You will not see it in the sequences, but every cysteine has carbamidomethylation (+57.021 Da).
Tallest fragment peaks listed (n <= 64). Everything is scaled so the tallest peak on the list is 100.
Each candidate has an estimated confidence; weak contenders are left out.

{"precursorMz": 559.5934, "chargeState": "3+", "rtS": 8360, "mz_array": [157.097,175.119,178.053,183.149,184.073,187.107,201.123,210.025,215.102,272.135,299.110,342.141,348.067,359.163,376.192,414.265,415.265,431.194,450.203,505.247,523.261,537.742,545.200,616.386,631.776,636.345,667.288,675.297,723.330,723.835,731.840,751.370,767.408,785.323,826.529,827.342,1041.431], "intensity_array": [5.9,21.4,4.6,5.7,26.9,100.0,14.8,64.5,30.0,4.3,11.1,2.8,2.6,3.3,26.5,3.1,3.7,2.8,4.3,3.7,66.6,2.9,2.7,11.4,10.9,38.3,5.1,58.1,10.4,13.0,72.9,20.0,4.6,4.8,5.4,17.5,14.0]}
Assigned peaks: 175.119 [y1 +R], 376.192 [y3 +SN], 523.261 [y4 +F], 636.345 [y5 +I], 631.776 [y11^2], 675.297 [y12^2 +S], 731.840 [y13^2 +L], 215.102 [b2 +DV], 1041.431 [b10], 272.135 [y2-NH3], 359.163 [y3-NH3], 505.247 [y4-H2O], 723.330 [y13-NH3^2], 187.107 [a2], 201.123 [internal-LS], 723.835 [y13-NH3^2 M+1]
Peptide matches:
  DVLSGMGMLDIFSNR with a sodium ion in place of a proton (+21.982 Da) (unlocalised), highly likely, 90%
From protein: Thyroxine-binding globulin (LOC106580072, A0A1S3NL72)
Residues: 343-357
Taxon: Salmo salar

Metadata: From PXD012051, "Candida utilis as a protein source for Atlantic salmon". This sample is of Salmo salar origin. The proteins were cleaved with trypsin. Analysis was carried out on Q Exactive.